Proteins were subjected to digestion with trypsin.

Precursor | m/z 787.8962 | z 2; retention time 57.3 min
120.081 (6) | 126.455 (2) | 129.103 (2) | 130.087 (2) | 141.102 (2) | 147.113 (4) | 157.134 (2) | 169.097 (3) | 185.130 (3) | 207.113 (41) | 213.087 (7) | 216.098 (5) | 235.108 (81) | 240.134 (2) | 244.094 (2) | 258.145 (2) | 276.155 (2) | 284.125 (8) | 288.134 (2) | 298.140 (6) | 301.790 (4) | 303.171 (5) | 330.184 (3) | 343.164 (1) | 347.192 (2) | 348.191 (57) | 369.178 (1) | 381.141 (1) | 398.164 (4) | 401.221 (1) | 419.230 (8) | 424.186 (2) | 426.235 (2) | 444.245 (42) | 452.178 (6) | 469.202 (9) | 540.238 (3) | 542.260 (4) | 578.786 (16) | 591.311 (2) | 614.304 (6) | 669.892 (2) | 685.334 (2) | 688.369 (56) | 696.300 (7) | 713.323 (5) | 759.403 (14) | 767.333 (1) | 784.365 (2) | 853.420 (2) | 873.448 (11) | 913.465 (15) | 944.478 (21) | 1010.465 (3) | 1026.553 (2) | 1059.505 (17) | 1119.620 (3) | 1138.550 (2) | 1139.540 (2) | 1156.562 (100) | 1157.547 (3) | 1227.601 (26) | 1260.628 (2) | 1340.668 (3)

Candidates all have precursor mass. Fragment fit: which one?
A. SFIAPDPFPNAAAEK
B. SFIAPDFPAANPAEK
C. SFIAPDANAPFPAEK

(C)
Matching b and y ions: 14 for A, 14 for B and 17 for C.

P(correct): 99%
Peak annotations:
* 120.081 = F immonium
* 129.103 = y1-H2O
* 130.087 = y1-NH3
* 141.102 = int AP-CO
* 147.113 = y1
* 157.134 = int IA-CO
* 169.097 = int AP
* 185.130 = int IA
* 207.113 = a2
* 213.087 = int PD
* 235.108 = b2
* 258.145 = y2-H2O
* 276.155 = y2
* 284.125 = int APD
* 298.140 = int PAE
* 330.184 = b3-H2O
* 347.192 = y3
* 348.191 = b3
* 398.164 = int PDAN
* 401.221 = b4-H2O
* 419.230 = b4
* 426.235 = y4-H2O
* 444.245 = y4
* 469.202 = int PDANA
* 542.260 = int PFPAE
* 578.786 = y11²⁺
* 591.311 = y5
* 614.304 = y12²⁺
* 688.369 = y6
* 759.403 = y7
* 873.448 = y8
* 944.478 = y9
* 1059.505 = y10
* 1138.550 = y11-H2O
* 1139.540 = y11-NH3
* 1156.562 = y11
* 1227.601 = y12